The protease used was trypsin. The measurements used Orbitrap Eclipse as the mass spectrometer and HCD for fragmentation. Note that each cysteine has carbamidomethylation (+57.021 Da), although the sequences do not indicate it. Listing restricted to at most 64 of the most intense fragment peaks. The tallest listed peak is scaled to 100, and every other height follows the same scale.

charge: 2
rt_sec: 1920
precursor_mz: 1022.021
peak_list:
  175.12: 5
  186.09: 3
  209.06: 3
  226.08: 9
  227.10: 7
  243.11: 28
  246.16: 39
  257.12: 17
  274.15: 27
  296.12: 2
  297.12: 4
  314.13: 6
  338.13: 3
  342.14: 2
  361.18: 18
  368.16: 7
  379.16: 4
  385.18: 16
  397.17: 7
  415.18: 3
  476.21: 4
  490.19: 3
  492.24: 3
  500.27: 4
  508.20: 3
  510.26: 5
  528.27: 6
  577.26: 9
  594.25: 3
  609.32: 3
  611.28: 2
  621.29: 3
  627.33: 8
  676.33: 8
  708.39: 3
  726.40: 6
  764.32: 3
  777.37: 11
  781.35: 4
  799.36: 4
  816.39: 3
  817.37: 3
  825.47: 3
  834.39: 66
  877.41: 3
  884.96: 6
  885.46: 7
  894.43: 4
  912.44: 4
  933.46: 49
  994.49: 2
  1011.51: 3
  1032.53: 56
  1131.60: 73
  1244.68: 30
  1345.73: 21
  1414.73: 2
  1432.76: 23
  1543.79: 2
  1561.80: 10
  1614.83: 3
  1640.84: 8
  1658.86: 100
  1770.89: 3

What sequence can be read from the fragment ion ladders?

For the precursor at m/z 1022.021 in charge state 2+, the neutral mass is 2042.027 Da.

y series, read from the C-terminus, starting from water plus a proton (19.018):
y1 175.12: +156.10 = R
y2 246.16: +71.04 = A
y3 361.18: +115.02 = D
y4 476.21: +115.03 = D
y5 577.26: +101.05 = T
y6 676.33: +99.07 = V
y7 777.37: +101.04 = T
y8 834.39: +57.02 = G
y9 933.46: +99.07 = V
y10 1032.53: +99.07 = V
y11 1131.60: +99.07 = V
y12 1244.68: +113.08 = L/I
y13 1345.73: +101.05 = T
y14 1432.76: +87.03 = S
y15 1561.80: +129.04 = E
y16 1658.86: +97.06 = P
End of the y ladder to MH+: 384.17 = a gap, not read here

Beginning at a proton (1.007), read the b ions from the N-terminus:
b(n) 257.12: +256.11 = a gap consistent with Q + Q
b(n) 385.18: +128.06 = Q
b(n) 611.28: +226.10 = a gap that could be E + P
b(n) 799.36: +188.08 = a gap that could be G + M, or S + T
b(n) 912.44: +113.08 = L/I
b(n) 1011.51: +99.07 = V

These singly charged ions give only part of the sequence: [gap 256.11]QPESTLVVVGTVTDDAR. Each L may be isoleucine.

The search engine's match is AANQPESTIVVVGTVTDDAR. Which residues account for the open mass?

AAN weighs 256.117, for the gap of 256.11.
Calculated mass 2042.028 Da; observed 2042.027 Da.

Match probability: 99%
Explained peaks:
  175.12 y1
  186.09 internal AN
  227.10 internal PE
  243.11 internal NQ
  246.16 y2
  257.12 b3
  296.12 internal PES-18
  314.13 internal PES
  361.18 y3
  368.16 b4-17
  385.18 b4
  415.18 internal PEST
  476.21 y4
  528.27 internal PESTI
  577.26 y5
  594.25 b6-17
  611.28 b6
  627.33 internal PESTIV
  676.33 y6
  777.37 y7
  781.35 b8-18
  799.36 b8
  816.39 y8-18
  817.37 y8-17
  834.39 y8
  884.96 y17-18(2+)
  885.46 y17-17(2+)
  894.43 b9-18
  912.44 b9
  933.46 y9
  994.49 b10-17
  1011.51 b10
  1032.53 y10
  1131.60 y11
  1244.68 y12
  1345.73 y13
  1432.76 y14
  1543.79 y15-18
  1561.80 y15
  1640.84 y16-18
  1658.86 y16